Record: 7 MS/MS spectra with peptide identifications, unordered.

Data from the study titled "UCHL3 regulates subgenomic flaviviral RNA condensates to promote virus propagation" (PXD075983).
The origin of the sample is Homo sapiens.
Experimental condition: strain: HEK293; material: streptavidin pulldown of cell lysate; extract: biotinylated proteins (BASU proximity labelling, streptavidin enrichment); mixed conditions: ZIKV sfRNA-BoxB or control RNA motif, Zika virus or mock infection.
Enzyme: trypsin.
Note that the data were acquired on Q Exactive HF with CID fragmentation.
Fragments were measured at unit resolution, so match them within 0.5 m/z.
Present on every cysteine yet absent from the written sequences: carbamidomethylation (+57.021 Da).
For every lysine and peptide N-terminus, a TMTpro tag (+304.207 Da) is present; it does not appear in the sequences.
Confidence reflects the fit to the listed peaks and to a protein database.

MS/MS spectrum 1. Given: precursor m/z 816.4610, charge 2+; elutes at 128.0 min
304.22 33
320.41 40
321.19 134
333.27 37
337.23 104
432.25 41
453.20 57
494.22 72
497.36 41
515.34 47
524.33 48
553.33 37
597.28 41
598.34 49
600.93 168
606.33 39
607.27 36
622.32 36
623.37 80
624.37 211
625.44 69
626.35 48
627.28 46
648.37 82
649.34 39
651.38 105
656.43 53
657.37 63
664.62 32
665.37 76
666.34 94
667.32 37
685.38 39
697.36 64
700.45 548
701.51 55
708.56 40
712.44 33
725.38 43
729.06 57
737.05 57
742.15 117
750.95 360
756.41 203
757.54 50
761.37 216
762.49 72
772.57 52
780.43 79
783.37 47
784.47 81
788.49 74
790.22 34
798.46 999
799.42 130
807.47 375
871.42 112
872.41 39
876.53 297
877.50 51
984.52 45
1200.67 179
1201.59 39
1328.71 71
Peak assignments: y3 +ATL at 304.22 | y4 +Q at 432.25 | y7 +PNL at 756.41 | y8 +D at 871.42 | y9 +L at 984.52 | b3 +ETI at 648.37 | b4 +L at 761.37 | b5 +D at 876.53 | b8 +PNL at 1200.67 | b9 +Q at 1328.71 | parent-H2O²⁺ at 807.47 | b3 13C at 649.34 | y7 13C at 757.54 | b4 13C at 762.49 | y8 13C at 872.41 | b5 13C at 877.50 | b8 13C at 1201.59
Best candidate: ETILDPNLQATL
Probability correct: 90%
Formula: C66[13C]7H123N15[15N]2O24
Calculated monoisotopic mass: 1630.9102 Da
Bond coverage: 5 of 11

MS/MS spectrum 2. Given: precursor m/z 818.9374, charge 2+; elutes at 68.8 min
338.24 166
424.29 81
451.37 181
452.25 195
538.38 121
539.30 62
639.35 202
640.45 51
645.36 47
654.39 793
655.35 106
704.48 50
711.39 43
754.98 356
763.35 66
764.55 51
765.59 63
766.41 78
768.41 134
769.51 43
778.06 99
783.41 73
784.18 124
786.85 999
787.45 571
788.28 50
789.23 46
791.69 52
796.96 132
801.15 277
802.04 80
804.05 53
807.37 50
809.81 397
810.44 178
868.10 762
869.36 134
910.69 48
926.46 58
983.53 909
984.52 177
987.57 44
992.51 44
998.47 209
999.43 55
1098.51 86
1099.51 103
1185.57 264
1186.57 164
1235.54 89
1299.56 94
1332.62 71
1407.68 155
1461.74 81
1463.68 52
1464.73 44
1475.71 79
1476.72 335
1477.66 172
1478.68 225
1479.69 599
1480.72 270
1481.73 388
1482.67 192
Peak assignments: y1 +K at 451.37 | y2 +S at 538.38 | y3 +T at 639.35 | y6 +GTE at 926.46 | y7 +G at 983.53 | y8 +D at 1098.51 | y9 +S at 1185.57 | b1 +F at 452.25 | b2 +S at 539.30 | b3 +D at 654.39 | b4 +G at 711.39 | b7 +GTE at 998.47 | b8 +T at 1099.51 | b9 +S at 1186.57 | a1 at 424.29 | y4 or b5 at 768.41 | b6 or y5 at 869.36 | parent-H2O²⁺ at 809.81 | y3 13C at 640.45 | b3 13C at 655.35 | y7 13C at 984.52 | b7 13C at 999.43
Best candidate: FSDGGTETSK
Probability correct: 99%
Formula: C58[13C]14H115N13[15N]4O25
Calculated monoisotopic mass: 1635.8601 Da
Bond coverage: 7 of 9

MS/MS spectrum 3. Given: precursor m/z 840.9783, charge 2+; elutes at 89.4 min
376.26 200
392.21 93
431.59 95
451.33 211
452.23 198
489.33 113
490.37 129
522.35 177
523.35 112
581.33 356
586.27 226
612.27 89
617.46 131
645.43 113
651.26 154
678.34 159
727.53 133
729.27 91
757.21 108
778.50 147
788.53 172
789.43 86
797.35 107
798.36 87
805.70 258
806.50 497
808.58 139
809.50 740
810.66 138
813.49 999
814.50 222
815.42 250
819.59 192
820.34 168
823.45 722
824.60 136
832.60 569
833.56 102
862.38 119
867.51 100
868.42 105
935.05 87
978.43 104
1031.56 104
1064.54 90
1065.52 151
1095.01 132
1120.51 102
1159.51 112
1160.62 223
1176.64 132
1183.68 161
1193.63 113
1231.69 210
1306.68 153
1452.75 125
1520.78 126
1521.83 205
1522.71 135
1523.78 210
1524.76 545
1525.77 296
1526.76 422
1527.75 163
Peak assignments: y1 +K at 451.33 | y2 +A at 522.35 | y3 +E at 651.26 | y6 +SYY at 1064.54 | b1 +A at 376.26 | b2 +L at 489.33 | b3 +Q at 617.46 | b5 +SY at 867.51 | b7 +YE at 1159.51
Best candidate: ALQSYYEAK
Probability correct: 90%
Formula: C65[13C]14H123N13[15N]4O22
Calculated monoisotopic mass: 1679.9380 Da
Bond coverage: 7 of 8

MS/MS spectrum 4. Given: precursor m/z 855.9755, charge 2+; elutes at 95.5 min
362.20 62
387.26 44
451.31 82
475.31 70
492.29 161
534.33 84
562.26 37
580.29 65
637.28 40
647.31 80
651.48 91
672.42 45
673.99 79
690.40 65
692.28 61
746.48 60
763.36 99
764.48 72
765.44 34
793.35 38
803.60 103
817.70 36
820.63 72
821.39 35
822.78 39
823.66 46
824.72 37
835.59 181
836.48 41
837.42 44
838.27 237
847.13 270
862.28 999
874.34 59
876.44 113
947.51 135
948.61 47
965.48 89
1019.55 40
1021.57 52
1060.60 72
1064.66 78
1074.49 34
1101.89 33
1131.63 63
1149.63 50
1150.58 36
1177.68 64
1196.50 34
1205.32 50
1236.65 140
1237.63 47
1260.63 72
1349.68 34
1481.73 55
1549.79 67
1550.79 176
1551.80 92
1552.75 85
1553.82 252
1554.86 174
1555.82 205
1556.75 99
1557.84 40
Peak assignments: y6 at 647.31 | y7 +V at 746.48 | y8 +Q at 874.34 | y9 +F at 1021.57 | y10 +Q at 1149.63 | y11 +S at 1236.65 | y12 +I at 1349.68 | b1 +G at 362.20 | b2 +I at 475.31 | b3 +S at 562.26 | b4 +Q at 690.40 | b5 +F at 837.42 | b6 +Q at 965.48 | b7 +V at 1064.66 | b8 +L at 1177.68 | y10-H2O at 1131.63 | b4-H2O at 672.42 | b5-NH3 at 820.63 | b6-H2O at 947.51 | y5 or a3 at 534.33 | parent-H2O²⁺ at 847.13 | y10 13C at 1150.58 | y11 13C at 1237.63
Best candidate: GISQFQVLGSQSR
Probability correct: 99%
Formula: C68[13C]7H124N20[15N]2O23
Calculated monoisotopic mass: 1709.9385 Da
Bond coverage: 8 of 12

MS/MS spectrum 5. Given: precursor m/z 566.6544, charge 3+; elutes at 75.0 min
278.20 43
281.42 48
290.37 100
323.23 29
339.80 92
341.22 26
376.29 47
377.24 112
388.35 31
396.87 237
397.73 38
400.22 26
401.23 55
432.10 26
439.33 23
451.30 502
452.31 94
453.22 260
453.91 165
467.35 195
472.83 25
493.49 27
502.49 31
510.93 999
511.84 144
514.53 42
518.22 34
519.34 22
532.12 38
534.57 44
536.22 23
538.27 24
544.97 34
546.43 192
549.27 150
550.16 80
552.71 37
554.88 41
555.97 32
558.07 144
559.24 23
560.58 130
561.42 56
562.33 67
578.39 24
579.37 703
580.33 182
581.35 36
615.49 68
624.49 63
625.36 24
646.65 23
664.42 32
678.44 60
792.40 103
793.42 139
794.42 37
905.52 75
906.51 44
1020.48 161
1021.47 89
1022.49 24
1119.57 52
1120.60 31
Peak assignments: y1 +K at 451.30 | y2 +Q at 579.37 | y2²⁺ at 290.37 | y3 +V at 678.44 | y3²⁺ at 339.80 | y4 +D at 793.42 | y5²⁺ +L at 453.91 | b1 +A at 376.29 | b2 +C at 536.22 | b3 +Q at 664.42 | b4 +Q at 792.40 | b4²⁺ at 396.87 | b5 +L at 905.52 | b5²⁺ at 453.22 | b6 +D at 1020.48 | b6²⁺ at 510.93 | b7 +V at 1119.57 | b8²⁺ +Q at 624.49 | y2-NH3 at 562.33 | y1 13C at 452.31 | y2 13C at 580.33 | y4 13C at 794.42 | b6 13C at 1021.47 | b7 13C at 1120.60
Best candidate: ACQQLDVQK
Probability correct: 99%
Formula: C60[13C]14H126N16[15N]4O22S
Calculated monoisotopic mass: 1696.9427 Da
Bond coverage: 8 of 8

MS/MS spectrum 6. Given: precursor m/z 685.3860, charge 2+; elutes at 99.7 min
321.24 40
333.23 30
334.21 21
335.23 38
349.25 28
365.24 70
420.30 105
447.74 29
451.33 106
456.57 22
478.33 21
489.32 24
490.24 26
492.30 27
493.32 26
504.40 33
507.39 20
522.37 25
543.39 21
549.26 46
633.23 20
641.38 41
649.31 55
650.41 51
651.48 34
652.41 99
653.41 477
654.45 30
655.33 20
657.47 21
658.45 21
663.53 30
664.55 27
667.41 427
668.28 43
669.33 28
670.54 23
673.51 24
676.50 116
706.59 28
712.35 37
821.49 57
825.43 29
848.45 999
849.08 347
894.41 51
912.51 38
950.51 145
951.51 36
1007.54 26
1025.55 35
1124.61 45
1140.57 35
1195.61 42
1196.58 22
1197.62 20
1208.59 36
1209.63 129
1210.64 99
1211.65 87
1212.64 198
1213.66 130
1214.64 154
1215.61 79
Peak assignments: y7 at 821.49 | y8 +E at 950.51 | b1 +D at 420.30 | b2 +E at 549.26 | b3 +Y at 712.35 | b4 +L at 825.43 | b5 +S at 912.51 | b6 +L at 1025.55 | b7 +V at 1124.61 | b8 +A at 1195.61 | y6-NH3 at 641.38 | b5-H2O at 894.41 | b6-H2O at 1007.54 | parent-H2O²⁺ at 676.50 | y8 13C at 951.51 | b8 13C at 1196.58
Best candidate: DEYLSLVAR
Probability correct: 90%
Formula: C55[13C]7H101N13[15N]2O19
Calculated monoisotopic mass: 1368.7574 Da
Bond coverage: 8 of 8

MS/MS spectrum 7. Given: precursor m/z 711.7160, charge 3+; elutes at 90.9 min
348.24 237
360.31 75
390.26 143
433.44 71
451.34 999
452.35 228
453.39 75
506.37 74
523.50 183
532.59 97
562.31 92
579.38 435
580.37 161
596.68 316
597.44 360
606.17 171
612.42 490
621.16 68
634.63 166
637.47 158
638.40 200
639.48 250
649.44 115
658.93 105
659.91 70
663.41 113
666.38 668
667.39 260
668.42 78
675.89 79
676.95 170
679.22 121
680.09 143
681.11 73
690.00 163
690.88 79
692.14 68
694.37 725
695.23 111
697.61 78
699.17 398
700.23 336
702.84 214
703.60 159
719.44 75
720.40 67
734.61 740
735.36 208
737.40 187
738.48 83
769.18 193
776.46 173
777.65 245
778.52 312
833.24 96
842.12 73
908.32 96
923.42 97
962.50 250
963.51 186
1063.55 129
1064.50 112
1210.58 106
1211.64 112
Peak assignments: y1 +K at 451.34 | y2 +Q at 579.38 | y3 +S at 666.38 | y4 +A at 737.40 | y6 +GE at 923.42 | y10²⁺ at 679.22 | b3 +QTE at 663.41 | b4 +L at 776.46 | b6 +GE at 962.50 | b7 +T at 1063.55 | b7²⁺ at 532.59 | b8 +F at 1210.58 | b9²⁺ +G at 634.63 | b10²⁺ +E at 699.17 | b11²⁺ +A at 734.61 | y2-NH3 at 562.31 | y4-H2O at 719.44 | b7-H2O²⁺ at 523.50 | b10-H2O²⁺ at 690.00 | a2 at 506.37 | y1 13C at 452.35 | y2 13C at 580.37 | y3 13C at 667.39 | y4 13C at 738.48 | b6 13C at 963.51
Best candidate: QTELGETFGEASQK
Probability correct: 99%
Formula: C80[13C]14H151N19[15N]4O32
Calculated monoisotopic mass: 2132.1247 Da
Bond coverage: 10 of 13